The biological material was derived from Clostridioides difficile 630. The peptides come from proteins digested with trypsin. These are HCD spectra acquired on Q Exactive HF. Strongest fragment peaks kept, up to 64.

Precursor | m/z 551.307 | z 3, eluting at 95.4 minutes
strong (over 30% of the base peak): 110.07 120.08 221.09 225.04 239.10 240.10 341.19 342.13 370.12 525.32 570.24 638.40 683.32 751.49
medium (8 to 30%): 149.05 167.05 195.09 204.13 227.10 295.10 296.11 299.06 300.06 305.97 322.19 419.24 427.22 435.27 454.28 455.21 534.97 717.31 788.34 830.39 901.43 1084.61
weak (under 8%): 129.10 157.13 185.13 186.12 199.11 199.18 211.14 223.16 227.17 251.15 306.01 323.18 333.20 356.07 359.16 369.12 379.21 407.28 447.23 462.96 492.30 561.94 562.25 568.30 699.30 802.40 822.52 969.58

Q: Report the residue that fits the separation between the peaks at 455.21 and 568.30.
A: The residue matching the gap of 113.09 is leucine or isoleucine (L/I), residue mass 113.08.

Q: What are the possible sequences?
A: IPEDIDFAILALHGK
Posterior probability: 98%
Alternatives: n/a

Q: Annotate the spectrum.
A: y2 +GK = 204.13, y3 +H = 341.19, y4 +L = 454.28, y5 +A = 525.32, y6 +L = 638.40, y7 +I = 751.49, y8 +A = 822.52, y9 +F = 969.58, y10 +D = 1084.61, b2 +IP = 211.14, b4 +ED = 455.21, b5 +I = 568.30, b6 +D = 683.32, b7 +F = 830.39, b8 +A = 901.43, y1-H2O = 129.10, y2-H2O = 186.12, y3-H2O = 323.18, a4 = 427.22, a7 = 802.40, int AI-CO = 157.13, int AI = 185.13, int HG = 195.09, int PE-CO = 199.11, int IL-CO = 199.18, int LH-CO = 223.16, int PE = 227.10, int IL = 227.17, int LH = 251.15, int ALH = 322.19, int PED = 342.13, int ALHG = 379.21, int LALH = 435.27, int IDFA = 447.23, int PEDID = 570.24, int PEDIDF = 717.31, imm(H) = 110.07, imm(F) = 120.08

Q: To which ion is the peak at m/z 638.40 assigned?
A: m/z 638.40 is identified as y6, representing the last 6 residues (LALHGK), charge 1+.

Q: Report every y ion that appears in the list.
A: y2, y3, y4, y5, y6, y7, y8, y9 and y10.